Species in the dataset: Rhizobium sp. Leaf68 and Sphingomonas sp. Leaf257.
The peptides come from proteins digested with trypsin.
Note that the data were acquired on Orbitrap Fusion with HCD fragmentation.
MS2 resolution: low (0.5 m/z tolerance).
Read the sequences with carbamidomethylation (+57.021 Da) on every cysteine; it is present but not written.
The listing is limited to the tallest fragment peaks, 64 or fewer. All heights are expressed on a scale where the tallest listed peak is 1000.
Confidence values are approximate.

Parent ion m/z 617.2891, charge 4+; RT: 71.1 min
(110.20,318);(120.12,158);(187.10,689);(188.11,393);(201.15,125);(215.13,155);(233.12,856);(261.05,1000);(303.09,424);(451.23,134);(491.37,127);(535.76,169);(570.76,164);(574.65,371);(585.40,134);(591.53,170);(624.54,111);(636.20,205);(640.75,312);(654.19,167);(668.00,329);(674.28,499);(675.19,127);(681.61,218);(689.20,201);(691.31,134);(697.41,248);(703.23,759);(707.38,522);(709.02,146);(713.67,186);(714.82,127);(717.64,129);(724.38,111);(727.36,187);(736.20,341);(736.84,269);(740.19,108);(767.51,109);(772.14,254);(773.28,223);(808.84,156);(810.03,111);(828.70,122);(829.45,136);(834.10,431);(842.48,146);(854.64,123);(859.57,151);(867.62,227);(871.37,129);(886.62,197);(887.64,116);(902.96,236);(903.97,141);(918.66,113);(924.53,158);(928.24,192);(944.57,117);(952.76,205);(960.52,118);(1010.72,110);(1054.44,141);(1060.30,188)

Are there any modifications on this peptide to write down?
Yep: oxidation on M15.

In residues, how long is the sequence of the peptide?
Peptide length = 22 residues.

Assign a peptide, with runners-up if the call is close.
1. MEVSTFDNAHSFRPM(+15.99)AGVVAHF (very strong)

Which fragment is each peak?
  303.09 y2+
  944.57 y9+
  624.54 y11++
  668.00 y12++
  736.84 y13++
  772.14 y14++
  886.62 y16++
  591.53 y16+++
  640.75 y17+++
  1010.72 y18++
  674.28 y18+++
  1054.44 y19++
  703.23 y19+++
  261.05 b2+
  924.53 b8+
  233.12 a2+
  110.20 imm H
  120.12 imm F

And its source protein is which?
Opacity protein (N4G62_08545, A0ABU5LQ67, Sphingomonas sanguinis), residues 192 to 213.

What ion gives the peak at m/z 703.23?
What appears at m/z 703.23 is y19+++, namely the last 19 residues (STFDNAHSFRPMAGVVAHF), charge 3+.

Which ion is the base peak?
m/z 261.05 = b2+; the first 2 residues (ME), charge 1+.